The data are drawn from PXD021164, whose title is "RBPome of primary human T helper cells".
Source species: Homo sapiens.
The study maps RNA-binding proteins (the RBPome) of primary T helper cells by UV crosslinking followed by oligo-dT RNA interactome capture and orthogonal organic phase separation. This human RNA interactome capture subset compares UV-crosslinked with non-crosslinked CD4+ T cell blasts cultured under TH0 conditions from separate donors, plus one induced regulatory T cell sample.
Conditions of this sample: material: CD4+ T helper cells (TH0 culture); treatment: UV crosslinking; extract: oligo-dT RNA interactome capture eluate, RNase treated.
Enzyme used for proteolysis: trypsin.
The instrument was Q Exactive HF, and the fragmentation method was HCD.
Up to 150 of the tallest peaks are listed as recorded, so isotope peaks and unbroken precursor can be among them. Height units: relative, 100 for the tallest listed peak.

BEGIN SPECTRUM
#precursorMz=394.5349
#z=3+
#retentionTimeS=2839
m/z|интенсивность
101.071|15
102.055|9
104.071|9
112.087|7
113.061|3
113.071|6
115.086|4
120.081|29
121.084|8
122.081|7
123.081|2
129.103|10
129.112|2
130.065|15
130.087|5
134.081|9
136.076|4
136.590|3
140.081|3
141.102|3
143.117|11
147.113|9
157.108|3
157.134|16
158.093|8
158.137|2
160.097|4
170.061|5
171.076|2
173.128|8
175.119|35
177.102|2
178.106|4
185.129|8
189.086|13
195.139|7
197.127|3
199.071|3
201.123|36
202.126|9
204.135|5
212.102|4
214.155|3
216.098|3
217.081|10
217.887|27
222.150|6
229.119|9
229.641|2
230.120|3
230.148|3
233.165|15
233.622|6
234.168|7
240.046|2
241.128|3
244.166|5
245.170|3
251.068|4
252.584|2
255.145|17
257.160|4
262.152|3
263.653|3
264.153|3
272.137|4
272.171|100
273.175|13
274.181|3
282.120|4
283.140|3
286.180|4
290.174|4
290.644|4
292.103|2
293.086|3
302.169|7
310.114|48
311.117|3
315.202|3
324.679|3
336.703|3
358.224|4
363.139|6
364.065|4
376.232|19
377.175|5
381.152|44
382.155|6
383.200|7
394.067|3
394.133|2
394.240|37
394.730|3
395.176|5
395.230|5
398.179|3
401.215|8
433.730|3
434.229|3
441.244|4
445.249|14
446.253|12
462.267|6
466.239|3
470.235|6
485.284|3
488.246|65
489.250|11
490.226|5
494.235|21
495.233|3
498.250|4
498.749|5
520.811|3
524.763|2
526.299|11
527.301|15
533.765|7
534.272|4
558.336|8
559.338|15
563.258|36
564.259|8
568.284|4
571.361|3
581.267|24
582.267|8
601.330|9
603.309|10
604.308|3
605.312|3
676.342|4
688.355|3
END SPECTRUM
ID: DH[+57.0215]AISLSEPR
Probability correct: 0.45
Could also be: [+57.0215]-DHAISLSEPR (confidence 0.20); D[+57.0215]HAISLSEPR (confidence 0.10)
Same sequence; the site is what is uncertain.
Observed mass: 1180.583 Da
Annotated peaks (first sequence):
  175.12 y1
  272.17 y2
  136.59 y2++
  401.22 y3
  488.25 y4
  601.33 y5
  688.36 y6
  310.11 b2
  381.15 b3
  494.24 b4
  581.27 b5
  157.11 y1-H2O
  158.09 y1-NH3
  255.15 y2-NH3
  383.20 y3-H2O
  470.24 y4-H2O
  292.10 b2-H2O
  363.14 b3-H2O
  563.26 b5-H2O
  676.34 b6-H2O
  282.12 a2
  466.24 a4
  157.13 int AI-CO
  173.13 int IS-CO
  185.13 int AI
  189.09 int SE-CO
  199.07 int SE-H2O
  201.12 int IS
  217.08 int SE
  102.06 E immonium
  112.09 R-NH3 immonium
  129.11 R immonium
  158.14 int AI-CO isotope
  202.13 int IS isotope
  273.18 y2 isotope
  274.18 y2 2nd isotope
  311.12 b2 isotope
  382.16 b3 isotope
  489.25 y4 isotope
  564.26 b5-H2O isotope
  582.27 b5 isotope